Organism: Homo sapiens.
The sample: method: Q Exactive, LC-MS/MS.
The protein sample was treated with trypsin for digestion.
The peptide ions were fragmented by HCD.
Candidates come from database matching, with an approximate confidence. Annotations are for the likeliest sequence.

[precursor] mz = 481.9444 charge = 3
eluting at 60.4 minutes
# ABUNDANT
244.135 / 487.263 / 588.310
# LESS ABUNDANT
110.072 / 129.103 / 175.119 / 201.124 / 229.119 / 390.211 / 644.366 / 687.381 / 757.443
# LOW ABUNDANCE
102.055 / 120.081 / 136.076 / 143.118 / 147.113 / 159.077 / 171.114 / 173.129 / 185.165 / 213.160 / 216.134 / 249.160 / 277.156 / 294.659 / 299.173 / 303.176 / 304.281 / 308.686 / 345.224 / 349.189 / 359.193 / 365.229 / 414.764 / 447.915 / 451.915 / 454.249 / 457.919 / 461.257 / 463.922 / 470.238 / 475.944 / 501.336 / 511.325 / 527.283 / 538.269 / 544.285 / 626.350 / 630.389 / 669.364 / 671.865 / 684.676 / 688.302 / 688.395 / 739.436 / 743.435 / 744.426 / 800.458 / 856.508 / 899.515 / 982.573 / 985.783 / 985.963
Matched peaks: 175.119 (y1 +R); 303.176 (y2 +Q); 390.211 (y3 +S); 487.263 (y4 +P); 244.135 (y4^2+); 588.310 (y5 +T); 294.659 (y5^2+); 687.381 (y6 +V); 800.458 (y7 +I); 899.515 (y8 +V); 229.119 (b2 +VE); 644.366 (b6); 757.443 (b7 +I); 856.508 (b8 +V); 470.238 (y4-17); 669.364 (y6-18); 982.573 (y9-18); 527.283 (b5-18); 626.350 (b6-18); 739.436 (b7-18); 201.124 (a2); 475.944 (parent-18^3+); 185.165 (int VI-28); 213.160 (int VI); 216.134 (int SK); 102.055 (immonium E)
Best hit: VESKTVIVTPSQR
P(correct): 99%
Monoisotopic mass: 1442.8093 Da
Matched intensity: 71%
Bonds covered: 9 of 12
Observed mass: 1442.811 Da
Order not shown by the fragments: V1-E2, S3-T5